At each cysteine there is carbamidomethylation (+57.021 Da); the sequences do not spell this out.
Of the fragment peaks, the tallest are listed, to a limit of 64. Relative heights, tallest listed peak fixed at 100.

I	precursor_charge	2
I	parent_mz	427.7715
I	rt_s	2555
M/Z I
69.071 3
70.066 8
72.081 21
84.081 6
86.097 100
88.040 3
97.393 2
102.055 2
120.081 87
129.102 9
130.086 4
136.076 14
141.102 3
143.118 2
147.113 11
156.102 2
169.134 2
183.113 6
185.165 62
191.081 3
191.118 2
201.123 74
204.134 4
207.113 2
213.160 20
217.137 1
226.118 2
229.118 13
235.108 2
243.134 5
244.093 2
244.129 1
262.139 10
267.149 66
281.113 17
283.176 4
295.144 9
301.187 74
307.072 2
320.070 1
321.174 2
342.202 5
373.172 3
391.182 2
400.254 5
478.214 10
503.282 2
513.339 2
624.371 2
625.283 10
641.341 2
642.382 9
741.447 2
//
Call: IVELVPGK (prob. 0.99)
Elemental formula: C40H71N9O11 | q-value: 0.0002 | Protein match: Rieske domain-containing protein (PLOB_00011257, A0ABN8NBV0) | Protein's organism: Porites lobata
Peak labels: 86.097 -> Imm-L/I, 301.187 -> y(3), 201.123 -> int(VE-CO), 185.165 -> a(2), 72.081 -> Imm-V, 213.160 -> b(2), 229.118 -> int(VE), 147.113 -> y(1), 642.382 -> y(6), 129.102 -> y(1)-H2O, 70.066 -> Imm-P, 84.081 -> Imm-K-NH3, 400.254 -> y(4), 342.202 -> b(3), 243.134 -> int(EL), 204.134 -> y(2), 283.176 -> y(3)-H2O, 130.086 -> y(1)-NH3, 513.339 -> y(5), 741.447 -> y(7), 102.055 -> Imm-E, 624.371 -> y(6)-H2O

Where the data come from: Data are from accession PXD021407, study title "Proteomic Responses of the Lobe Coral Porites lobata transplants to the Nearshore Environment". The sample was sourced from Porites lobata. The sample: material: coral fragment; extract: host S9 post-mitochondrial protein fraction, tryptic digest. Peptides were generated by digestion with trypsin. MS2 spectra: HCD, acquired on Q Exactive.